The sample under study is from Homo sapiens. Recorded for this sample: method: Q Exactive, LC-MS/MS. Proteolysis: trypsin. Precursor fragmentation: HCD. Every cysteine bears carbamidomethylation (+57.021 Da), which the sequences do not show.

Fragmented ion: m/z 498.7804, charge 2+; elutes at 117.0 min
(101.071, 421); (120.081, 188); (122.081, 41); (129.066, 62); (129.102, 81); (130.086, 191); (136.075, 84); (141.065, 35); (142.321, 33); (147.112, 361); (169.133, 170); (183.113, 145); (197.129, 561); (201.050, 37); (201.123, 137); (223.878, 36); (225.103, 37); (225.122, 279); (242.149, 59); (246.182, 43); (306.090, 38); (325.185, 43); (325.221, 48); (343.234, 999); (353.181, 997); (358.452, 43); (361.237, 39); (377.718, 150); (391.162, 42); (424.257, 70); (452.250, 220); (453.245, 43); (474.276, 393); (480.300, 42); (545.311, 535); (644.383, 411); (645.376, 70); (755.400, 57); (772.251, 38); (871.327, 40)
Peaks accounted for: 101.071 -> imm Q | 129.102 -> y1-H2O+ | 130.086 -> y1-NH3+ | 147.112 -> y1+ | 197.129 -> a2+ | 225.122 -> b2+ | 242.149 -> LQ internal | 246.182 -> y2+ | 325.185 -> a3+ | 325.221 -> y3-H2O+ | 343.234 -> y3+ | 353.181 -> b3+ | 424.257 -> a4+ | 452.250 -> b4+ | 474.276 -> y4+ | 545.311 -> y5+ | 644.383 -> y6+
Sequence: (pyro)-QLQVAMPVK
Certainty: 99%
Elemental formula: C45H77N11O12S
Calculated mass: 995.5474 Da
Mass error: -1.1 ppm
Bonds covered: 7 of 8
Source protein: Interleukin-1 receptor accessory protein (IL1RAP, Q9NPH3)
Residues: 541-549
Precursor neutral mass: 995.546 Da
Order not fixed by the main ion series: Q1-L2